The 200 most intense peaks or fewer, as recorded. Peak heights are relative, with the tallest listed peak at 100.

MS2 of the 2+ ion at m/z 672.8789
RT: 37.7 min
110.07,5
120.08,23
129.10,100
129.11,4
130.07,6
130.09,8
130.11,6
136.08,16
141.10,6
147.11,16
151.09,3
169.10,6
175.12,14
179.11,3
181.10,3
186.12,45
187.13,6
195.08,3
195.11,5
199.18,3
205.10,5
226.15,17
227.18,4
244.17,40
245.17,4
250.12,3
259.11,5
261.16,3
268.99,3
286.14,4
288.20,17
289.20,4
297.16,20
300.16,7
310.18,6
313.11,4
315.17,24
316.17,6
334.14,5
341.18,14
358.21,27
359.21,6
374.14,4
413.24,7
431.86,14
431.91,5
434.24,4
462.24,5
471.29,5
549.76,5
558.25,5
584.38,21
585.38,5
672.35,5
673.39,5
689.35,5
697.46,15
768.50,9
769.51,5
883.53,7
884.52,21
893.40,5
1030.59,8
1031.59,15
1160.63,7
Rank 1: GKEFDAILINPK (firm)
Modifications: none; Backbone bonds with an ion: 10 of 11; Source protein: Guanine deaminase (GDA, Q9Y2T3); Position in protein: 392-403; Precursor neutral mass: 1343.743 Da; Residues the ladder does not order: G1-K2
Fragment assignments: 147.11 y1 +K; 244.17 y2 +P; 358.21 y3 +N; 471.29 y4 +I; 584.38 y5 +L; 697.46 y6 +I; 768.50 y7 +A; 883.53 y8 +D; 1030.59 y9 +F; 186.12 b2 +GK; 315.17 b3 +E; 462.24 b4 +F; 129.10 y1-H2O; 130.09 y1-NH3; 226.15 y2-H2O; 341.18 y3-NH3; 169.10 b2-NH3; 297.16 b3-H2O; 434.24 a4; 199.18 int. IL-CO; 227.18 int. IL; 300.16 int. DAI; 334.14 int. FDA; 413.24 int. DAIL; 120.08 imm F; 187.13 b2 iso1; 245.17 y2 iso1; 316.17 b3 iso1; 359.21 y3 iso1; 585.38 y5 iso1; 769.51 y7 iso1

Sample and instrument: The sample was prepared from Homo sapiens. How were the ions fragmented? By HCD.